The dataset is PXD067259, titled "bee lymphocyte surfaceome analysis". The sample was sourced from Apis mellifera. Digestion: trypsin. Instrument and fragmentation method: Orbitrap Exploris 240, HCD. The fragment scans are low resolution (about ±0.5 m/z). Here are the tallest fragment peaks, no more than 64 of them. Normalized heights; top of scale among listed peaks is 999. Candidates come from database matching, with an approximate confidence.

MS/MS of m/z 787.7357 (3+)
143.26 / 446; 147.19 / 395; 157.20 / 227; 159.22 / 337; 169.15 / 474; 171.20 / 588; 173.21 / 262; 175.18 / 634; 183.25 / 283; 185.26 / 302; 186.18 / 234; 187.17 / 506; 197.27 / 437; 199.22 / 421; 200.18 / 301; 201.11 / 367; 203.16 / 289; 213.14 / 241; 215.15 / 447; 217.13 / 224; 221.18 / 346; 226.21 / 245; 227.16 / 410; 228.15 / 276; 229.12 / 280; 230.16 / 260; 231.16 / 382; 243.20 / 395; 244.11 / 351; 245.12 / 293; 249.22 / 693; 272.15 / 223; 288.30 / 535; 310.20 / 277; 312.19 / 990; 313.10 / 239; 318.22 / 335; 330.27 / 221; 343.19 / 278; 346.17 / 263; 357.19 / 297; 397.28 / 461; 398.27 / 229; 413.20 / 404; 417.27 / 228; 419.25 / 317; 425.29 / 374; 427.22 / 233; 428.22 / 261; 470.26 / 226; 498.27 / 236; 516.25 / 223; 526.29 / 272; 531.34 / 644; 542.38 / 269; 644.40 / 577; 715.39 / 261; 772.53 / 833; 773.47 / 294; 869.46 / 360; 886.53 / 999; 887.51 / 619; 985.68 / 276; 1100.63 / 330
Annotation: 175.18 [y1]; 288.30 [y2]; 417.27 [y3]; 531.34 [y4]; 644.40 [y5]; 715.39 [y6]; 772.53 [y7]; 886.53 [y8]; 985.68 [y9]; 1100.63 [y10]; 171.20 [b2]; 318.22 [b3]; 419.25 [b4]; 516.25 [b5]; 157.20 [y1-H2O]; 498.27 [b5-H2O]; 143.26 [a2]; 773.47 [y7 M+1]; 887.51 [y8 M+1]
Best hit: AVFTPVDITSTEDVNGAINEIR
Estimated confidence: 99%
Modifications: none; Formula: C102H165N27O37; Calculated mass: 2360.1860 Da; Error: -0.3 ppm; Matched intensity: 36%; Backbone bonds with an ion: 14 of 21; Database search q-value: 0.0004; From protein: 3-hydroxyacyl-CoA dehydrogenase type-2 (725274, A0A7M7G1R7); Taxon: Apis mellifera; Neutral mass: 2360.185 Da; Termini: one end was not made by the enzyme; Order taken from the database: A1-V2, V6-E12